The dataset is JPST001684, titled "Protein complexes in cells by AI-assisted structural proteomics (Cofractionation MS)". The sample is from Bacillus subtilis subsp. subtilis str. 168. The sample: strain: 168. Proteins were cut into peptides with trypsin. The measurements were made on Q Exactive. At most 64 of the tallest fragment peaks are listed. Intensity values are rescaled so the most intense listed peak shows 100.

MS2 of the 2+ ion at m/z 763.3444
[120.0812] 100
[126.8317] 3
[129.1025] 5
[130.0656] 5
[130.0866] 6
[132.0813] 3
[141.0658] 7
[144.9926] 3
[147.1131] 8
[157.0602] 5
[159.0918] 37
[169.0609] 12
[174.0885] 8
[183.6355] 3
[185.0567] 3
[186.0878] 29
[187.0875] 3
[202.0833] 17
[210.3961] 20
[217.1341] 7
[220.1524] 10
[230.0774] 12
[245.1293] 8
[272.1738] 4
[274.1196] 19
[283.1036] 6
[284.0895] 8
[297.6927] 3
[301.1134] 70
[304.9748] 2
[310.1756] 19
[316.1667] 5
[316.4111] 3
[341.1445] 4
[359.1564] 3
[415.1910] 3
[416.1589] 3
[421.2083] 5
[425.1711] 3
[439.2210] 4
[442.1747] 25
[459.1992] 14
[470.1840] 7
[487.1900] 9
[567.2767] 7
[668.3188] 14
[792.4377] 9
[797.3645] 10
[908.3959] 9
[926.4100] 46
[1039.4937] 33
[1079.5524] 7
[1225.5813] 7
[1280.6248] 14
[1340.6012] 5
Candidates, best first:
  ANDWIEETGAEYK: confident
Modifications: none
Theoretical neutral mass: 1524.6733 Da
Precursor mass error: +0.7 ppm
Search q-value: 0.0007
Protein: Putative RNA methyltransferase YpsC (ypsC, P50840)
Measured neutral mass: 1524.674 Da
Ion assignments:
[120.0812] 100 unknown
[126.8317] 3 unknown
[129.1025] 5 y1-H2O
[130.0656] 5 unknown
[130.0866] 6 y1-NH3
[132.0813] 3 unknown
[141.0658] 7 unknown
[144.9926] 3 unknown
[147.1131] 8 y1
[157.0602] 5 unknown
[159.0918] 37 Imm-W
[169.0609] 12 b2-NH3
[174.0885] 8 unknown
[183.6355] 3 unknown
[185.0567] 3 unknown
[186.0878] 29 b2
[187.0875] 3 unknown
[202.0833] 17 int(ND-CO)
[210.3961] 20 unknown
[217.1341] 7 unknown
[220.1524] 10 unknown
[230.0774] 12 int(ND)
[245.1293] 8 unknown
[272.1738] 4 unknown
[274.1196] 19 unknown
[283.1036] 6 b3-H2O
[284.0895] 8 b3-NH3
[297.6927] 3 unknown
[301.1134] 70 b3
[304.9748] 2 unknown
[310.1756] 19 y2
[316.1667] 5 unknown
[316.4111] 3 unknown
[341.1445] 4 unknown
[359.1564] 3 int(ETGA)
[415.1910] 3 unknown
[416.1589] 3 int(NDW)
[421.2083] 5 y3-H2O
[425.1711] 3 unknown
[439.2210] 4 y3
[442.1747] 25 unknown
[459.1992] 14 a4
[470.1840] 7 unknown
[487.1900] 9 b4
[567.2767] 7 y5
[668.3188] 14 y6
[792.4377] 9 unknown
[797.3645] 10 y7
[908.3959] 9 y8-H2O
[926.4100] 46 y8
[1039.4937] 33 y9
[1079.5524] 7 unknown
[1225.5813] 7 y10
[1280.6248] 14 unknown
[1340.6012] 5 y11